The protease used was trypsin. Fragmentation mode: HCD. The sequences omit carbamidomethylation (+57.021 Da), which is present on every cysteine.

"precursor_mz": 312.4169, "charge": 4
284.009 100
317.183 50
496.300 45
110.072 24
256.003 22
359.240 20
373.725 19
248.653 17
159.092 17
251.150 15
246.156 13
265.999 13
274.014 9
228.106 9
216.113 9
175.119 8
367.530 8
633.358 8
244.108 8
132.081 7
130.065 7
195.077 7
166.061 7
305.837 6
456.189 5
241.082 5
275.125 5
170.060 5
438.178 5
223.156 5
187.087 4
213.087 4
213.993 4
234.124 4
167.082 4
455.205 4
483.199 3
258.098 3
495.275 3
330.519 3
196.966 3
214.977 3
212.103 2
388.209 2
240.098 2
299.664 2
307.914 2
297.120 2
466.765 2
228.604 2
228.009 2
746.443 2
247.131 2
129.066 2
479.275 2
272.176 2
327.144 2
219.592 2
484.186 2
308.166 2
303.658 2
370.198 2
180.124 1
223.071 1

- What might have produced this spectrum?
  QEGWIHHLAR
Assignment confidence: near certain

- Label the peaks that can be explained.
  317.183 y_5²⁺, 496.300 y_4, 110.072 H immonium, 359.240 y_3, 373.725 y_6²⁺, 248.653 y_4²⁺, 159.092 W immonium, 251.150 internal IH, 246.156 y_2, 216.113 internal GW-CO, 175.119 y_1, 633.358 y_5, 244.108 internal GW, 241.082 b_2-NH3, 275.125 internal HH, 223.156 internal IH-CO, 483.199 b_4-H2O, 495.275 y_8²⁺, 330.519 y_8³⁺, 388.209 internal IHH, 240.098 b_2-H2O, 307.914 precursor-H2O⁴⁺, 297.120 b_3-H2O, 466.765 y_7²⁺, 746.443 y_6, 247.131 internal HH-CO, 479.275 y_4-NH3, 484.186 b_4-NH3, 308.166 precursor-H2O⁴⁺ isotope, 180.124 y_3²⁺

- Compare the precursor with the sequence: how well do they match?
  Compared with the calculated m/z (312.4164), the error amounts to +1.4 ppm.